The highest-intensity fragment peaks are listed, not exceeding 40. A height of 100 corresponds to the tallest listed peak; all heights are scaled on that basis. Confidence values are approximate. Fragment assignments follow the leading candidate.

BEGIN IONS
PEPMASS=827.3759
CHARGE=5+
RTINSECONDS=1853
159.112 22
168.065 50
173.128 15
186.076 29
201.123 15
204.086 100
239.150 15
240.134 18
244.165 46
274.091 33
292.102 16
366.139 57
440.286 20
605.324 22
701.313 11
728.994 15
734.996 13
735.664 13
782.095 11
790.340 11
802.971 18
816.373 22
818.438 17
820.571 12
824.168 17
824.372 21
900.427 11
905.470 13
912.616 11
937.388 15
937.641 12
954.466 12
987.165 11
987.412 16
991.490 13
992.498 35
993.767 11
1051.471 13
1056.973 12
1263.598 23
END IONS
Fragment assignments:
  244.165 y(2)
  992.498 y(10)
  440.286 y(4)
  240.134 b(2)-NH3
  818.438 y(8)
  239.150 b(2)-H2O
  734.996 b(20)^3
  905.470 y(9)
  1051.471 b(19)^2
  701.313 b(19)^3
  900.427 y(17)^2
Leading candidate: QKPATETSMNTASHSLC(+57.02)EQTMVNSENTYSSGSSFPVPK
Estimated confidence: 60%
Other candidates: none of these 40%

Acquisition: Digestion: trypsin. Which fragmentation method? HCD.